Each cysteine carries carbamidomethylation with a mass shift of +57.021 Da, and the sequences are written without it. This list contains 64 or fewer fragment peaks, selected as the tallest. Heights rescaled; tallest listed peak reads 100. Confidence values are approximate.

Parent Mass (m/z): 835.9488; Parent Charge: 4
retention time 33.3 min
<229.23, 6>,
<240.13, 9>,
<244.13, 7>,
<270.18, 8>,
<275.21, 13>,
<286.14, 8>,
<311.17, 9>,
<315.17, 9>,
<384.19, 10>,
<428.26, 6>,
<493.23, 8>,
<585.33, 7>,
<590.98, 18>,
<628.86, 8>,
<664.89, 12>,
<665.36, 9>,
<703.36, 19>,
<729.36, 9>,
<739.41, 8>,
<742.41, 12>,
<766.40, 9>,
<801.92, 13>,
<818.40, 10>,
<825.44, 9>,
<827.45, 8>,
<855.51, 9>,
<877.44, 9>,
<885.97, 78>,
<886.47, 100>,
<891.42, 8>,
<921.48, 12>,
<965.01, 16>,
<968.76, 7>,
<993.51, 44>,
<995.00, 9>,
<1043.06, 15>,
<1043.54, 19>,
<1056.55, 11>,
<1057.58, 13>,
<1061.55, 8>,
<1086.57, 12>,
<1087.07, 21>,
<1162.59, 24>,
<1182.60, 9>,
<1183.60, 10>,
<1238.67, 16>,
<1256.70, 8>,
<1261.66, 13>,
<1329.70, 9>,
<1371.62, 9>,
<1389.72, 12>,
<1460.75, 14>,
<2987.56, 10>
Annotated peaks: 240.13 is int. APA; 244.13 is int. KD; 275.21 is y2; 311.17 is int. APAA; 315.17 is b6++; 585.33 is b11++; 590.98 is y17+++; 628.86 is b12++; 703.36 is y6; 742.41 is b7; 766.40 is y14++; 801.92 is y15++; 825.44 is b17-H2O++; 877.44 is y17-NH3++; 885.97 is y17++; 886.47 is y17++ iso1; 921.48 is y18++; 965.01 is y19++; 993.51 is y20++; 1043.06 is y21++; 1043.54 is y9-H2O; 1056.55 is b10; 1061.55 is y9; 1086.57 is y22++; 1087.07 is y22++ iso1; 1162.59 is y10; 1182.60 is b25-NH3++; 1238.67 is b12-H2O; 1256.70 is b12; 1261.66 is y11; 1389.72 is y12; 1460.75 is y13
Top hit: GKDIQSLLSNLSVGSAPAAAAQVTTEKPSEDKK, firm, 99%
Chemical formula: C142H242N40O52
Calculated monoisotopic mass: 3339.7522 Da
Precursor error: +4.2 ppm
Precursor neutral mass: 3339.766 Da

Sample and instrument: Digested with trypsin. Frag. method: HCD.